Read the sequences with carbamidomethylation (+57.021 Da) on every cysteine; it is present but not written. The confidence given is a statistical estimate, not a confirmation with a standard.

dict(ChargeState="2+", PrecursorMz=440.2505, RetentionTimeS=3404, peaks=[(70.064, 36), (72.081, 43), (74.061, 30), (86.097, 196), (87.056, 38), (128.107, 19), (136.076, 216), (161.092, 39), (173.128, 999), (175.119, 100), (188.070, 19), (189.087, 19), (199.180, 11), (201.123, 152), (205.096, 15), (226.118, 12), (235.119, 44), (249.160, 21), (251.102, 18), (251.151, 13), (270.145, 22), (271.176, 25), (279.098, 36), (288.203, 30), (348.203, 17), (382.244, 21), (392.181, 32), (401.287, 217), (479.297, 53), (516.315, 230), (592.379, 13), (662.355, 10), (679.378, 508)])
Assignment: SLYDLIR (confidence 0.99)
Molecular formula: C40H66N10O12
Theoretical neutral mass: 878.4862 Da
Precursor error: +0.3 ppm
Matched intensity: 85%
Backbone bonds with an ion: 5 of 6
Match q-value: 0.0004
Organism: Sordaria macrospora
Residues the ladder does not order: S1-L2
Ion assignments: imm L/I (86.10); imm Y (136.08); a2 (173.13); y1 (175.12); b2 (201.12); int(YD-CO) (251.10); y2-NH3 (271.18); int(YD) (279.10); y2 (288.20); int(LYD) (392.18); y3 (401.29); y4 (516.32); y5-NH3 (662.36); y5 (679.38)

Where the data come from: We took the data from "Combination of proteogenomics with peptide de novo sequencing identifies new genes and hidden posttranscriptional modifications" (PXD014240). Derived from Sordaria macrospora. Sample conditions: strain: R19027 (wild type); genotype: wild type; genome: PRJNA391581; material: mycelium; time: 7 days; medium: BMM liquid medium; method: trypsin digestion, pH 8. The sample was digested using trypsin.